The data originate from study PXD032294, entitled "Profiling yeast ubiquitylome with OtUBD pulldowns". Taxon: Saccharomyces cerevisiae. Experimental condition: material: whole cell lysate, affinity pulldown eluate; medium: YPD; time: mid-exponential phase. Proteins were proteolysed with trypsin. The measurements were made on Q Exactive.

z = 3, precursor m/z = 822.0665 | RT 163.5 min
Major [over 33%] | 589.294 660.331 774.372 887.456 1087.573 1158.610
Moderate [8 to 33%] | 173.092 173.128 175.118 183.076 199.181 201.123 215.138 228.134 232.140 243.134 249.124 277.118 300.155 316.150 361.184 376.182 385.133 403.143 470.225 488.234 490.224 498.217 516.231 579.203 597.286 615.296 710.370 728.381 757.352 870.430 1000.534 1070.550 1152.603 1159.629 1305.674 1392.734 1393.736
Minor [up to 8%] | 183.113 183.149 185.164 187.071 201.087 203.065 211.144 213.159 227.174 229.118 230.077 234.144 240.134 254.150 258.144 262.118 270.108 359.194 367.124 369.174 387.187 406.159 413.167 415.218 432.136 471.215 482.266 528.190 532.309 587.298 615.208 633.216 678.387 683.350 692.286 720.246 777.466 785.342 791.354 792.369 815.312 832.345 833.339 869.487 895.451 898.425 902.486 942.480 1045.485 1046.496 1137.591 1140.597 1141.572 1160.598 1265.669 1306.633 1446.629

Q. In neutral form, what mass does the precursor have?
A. It comes to 2463.178 Da, via (m/z − 1.00728) × 3.

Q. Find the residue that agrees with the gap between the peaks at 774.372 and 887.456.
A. The difference is 113.084, which corresponds to leucine or isoleucine (L/I), residue mass 113.084.

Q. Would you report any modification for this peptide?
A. No.

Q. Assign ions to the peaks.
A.
* 175.118 = y1
* 232.140 = y2
* 361.184 = y3
* 490.224 = y4
* 589.294 = y5
* 660.331 = y6
* 774.372 = y7
* 887.456 = y8
* 1000.534 = y9
* 1087.573 = y10
* 1158.610 = y11
* 1305.674 = y12
* 710.370 = y13²⁺
* 201.087 = b2
* 403.143 = b4
* 516.231 = b5
* 615.296 = b6
* 728.381 = b7
* 757.352 = y7-NH3
* 870.430 = y8-NH3
* 1070.550 = y10-NH3
* 1140.597 = y11-H2O
* 1141.572 = y11-NH3
* 183.076 = b2-H2O
* 270.108 = b3-H2O
* 385.133 = b4-H2O
* 498.217 = b5-H2O
* 597.286 = b6-H2O
* 1446.629 = b14-H2O
* 173.092 = a2
* 488.234 = a5
* 587.298 = a6
* 173.128 = int LS-CO
* 183.113 = int LS-H2O
* 185.164 = int IV-CO
* 187.071 = int EG
* 199.181 = int IL-CO
* 201.123 = int LS
* 203.065 = int SD
* 213.159 = int IV
* 227.174 = int IL
* 228.134 = int LN
* 229.118 = int DI
* 230.077 = int DN
* 262.118 = int NF
* 300.155 = int AVE
* 316.150 = int SDI
* 387.187 = int ASDI
* 415.218 = int SDIV
* 432.136 = int SDDN

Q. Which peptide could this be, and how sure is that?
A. EASDIVLSDDNFASILNAVEEGR - 0.99

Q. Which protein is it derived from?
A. Sodium/potassium exporting P-type ATPase 1 (ENA1, P13587), residues 784 to 806 (other genes whose proteins hold it: 2).

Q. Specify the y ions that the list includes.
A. y1, y2, y3, y4, y5, y6, y7, y8, y9, y10, y11, y12 and y13.